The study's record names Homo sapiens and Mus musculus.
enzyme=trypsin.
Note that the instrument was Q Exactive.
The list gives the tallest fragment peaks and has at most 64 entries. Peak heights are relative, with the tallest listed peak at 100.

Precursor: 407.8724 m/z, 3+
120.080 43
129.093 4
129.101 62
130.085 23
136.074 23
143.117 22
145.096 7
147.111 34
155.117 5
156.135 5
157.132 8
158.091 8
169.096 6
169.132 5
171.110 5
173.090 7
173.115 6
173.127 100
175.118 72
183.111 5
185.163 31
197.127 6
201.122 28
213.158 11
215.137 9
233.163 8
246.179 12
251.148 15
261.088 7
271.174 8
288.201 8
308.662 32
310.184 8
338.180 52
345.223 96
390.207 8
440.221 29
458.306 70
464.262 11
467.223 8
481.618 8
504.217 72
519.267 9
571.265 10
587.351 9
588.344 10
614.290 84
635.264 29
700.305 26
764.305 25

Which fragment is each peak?
175.118 y1 +R
288.201 y2 +L
345.223 y3 +G
173.115 y3++
458.306 y4 +L
587.351 y5 +E
504.217 b4
635.264 b5 +M
764.305 b6 +E
158.091 y1-NH3
271.174 y2-NH3
440.221 b4-CH4SO
571.265 b5-CH4SO
700.305 b6-CH4SO

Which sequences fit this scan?
M[Oxidation]RAEMELGLR
Confidence: very likely
Next best: none

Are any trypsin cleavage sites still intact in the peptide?
It contains 1, located after R2.

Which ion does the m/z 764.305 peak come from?
m/z 764.305 is assigned as b6, that is, the first 6 residues (MRAEME), charge 1+.

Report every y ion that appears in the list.
y1, y2, y3, y4 and y5.